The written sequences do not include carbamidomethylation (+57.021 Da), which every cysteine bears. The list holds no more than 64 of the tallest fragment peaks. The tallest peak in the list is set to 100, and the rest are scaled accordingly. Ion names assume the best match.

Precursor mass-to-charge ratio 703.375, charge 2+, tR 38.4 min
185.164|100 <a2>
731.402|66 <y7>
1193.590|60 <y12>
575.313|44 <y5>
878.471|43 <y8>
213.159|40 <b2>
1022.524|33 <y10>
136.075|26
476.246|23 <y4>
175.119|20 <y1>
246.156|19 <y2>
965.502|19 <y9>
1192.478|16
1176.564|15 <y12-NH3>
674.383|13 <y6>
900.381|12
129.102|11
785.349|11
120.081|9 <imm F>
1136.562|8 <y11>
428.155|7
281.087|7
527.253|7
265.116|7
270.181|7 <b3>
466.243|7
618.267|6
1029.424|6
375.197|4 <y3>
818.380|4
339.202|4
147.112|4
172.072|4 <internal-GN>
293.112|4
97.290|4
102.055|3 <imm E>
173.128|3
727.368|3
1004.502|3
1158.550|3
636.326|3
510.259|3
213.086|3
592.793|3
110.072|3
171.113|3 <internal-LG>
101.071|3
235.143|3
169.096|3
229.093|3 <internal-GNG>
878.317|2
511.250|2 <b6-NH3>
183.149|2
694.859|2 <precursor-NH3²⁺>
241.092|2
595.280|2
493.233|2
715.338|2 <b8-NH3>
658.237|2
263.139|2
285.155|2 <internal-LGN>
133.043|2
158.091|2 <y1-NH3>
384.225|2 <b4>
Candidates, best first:
- VLGNGSFGVVTEAR (confident)
PTMs: none | Theoretical neutral mass: 1404.7361 Da | Species: Toxoplasma gondii | Precursor neutral mass: 1404.735 Da | Residues the ladder does not order: V1-L2

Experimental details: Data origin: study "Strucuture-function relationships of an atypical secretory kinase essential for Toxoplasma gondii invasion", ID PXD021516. The biological source of the sample is Toxoplasma gondii GT1. Toxoplasma gondii tachyzoites with the rhoptry kinase RON13 knocked down were compared with parental parasites. RON4 was immunoprecipitated and analysed by mass spectrometry to study the RON complex. The study aims to show how RON13 affects phosphorylation and invasion. Protein digestion was performed with trypsin. Spectra were acquired on Q Exactive Plus.